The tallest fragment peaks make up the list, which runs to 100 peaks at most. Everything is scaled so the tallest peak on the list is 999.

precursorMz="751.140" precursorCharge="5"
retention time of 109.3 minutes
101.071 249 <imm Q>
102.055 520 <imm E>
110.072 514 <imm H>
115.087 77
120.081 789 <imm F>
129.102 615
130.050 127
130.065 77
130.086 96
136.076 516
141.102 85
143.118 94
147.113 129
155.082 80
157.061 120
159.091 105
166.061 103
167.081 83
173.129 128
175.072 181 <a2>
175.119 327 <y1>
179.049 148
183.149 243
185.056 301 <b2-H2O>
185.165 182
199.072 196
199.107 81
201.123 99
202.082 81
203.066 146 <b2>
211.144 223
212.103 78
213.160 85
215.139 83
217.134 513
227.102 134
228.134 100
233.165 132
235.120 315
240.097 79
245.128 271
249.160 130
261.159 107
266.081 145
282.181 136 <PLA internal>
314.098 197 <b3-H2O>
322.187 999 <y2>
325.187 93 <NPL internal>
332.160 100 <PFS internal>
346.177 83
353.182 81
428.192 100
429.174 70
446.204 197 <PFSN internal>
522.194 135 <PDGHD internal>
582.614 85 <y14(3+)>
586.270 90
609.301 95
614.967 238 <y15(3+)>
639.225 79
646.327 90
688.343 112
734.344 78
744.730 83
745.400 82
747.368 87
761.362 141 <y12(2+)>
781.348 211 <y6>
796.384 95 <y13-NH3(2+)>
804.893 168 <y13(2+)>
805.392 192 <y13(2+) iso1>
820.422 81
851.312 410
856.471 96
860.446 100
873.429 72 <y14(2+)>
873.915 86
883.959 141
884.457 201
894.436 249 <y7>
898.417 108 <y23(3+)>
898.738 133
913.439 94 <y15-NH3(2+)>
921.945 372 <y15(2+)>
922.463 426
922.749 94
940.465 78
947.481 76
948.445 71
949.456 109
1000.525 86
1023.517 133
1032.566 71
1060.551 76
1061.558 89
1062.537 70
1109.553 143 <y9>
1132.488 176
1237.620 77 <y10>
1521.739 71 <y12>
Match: DSEPFSNPLAPDGHDVDDPHSFHQSKLTNEDFR via the M+1 peak
ID confidence: probable, 85%
Next best: none of these - unlikely, 15%
Modified residues: none
Formula: C162H232N46O58
Calculated monoisotopic mass: 3749.6619 Da
Bonds covered: 12 of 32
Protein match: Protein Red (IK, Q13123)
Protein's organism: Homo sapiens
Precursor neutral mass: 3750.664 Da (M+1 peak)
Order taken from the database: D1-S2, E3-A10, P11-D18, F22-H23, S25-K26, T28-D31

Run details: Source organism: Homo sapiens. Experimental condition: material: peripheral blood mononuclear cells; treatment: inflammatory stimulation; extract: nuclear proteins; method: Q Exactive LC-MS/MS. Proteins were cut into peptides with trypsin. Fragment ions were generated by HCD.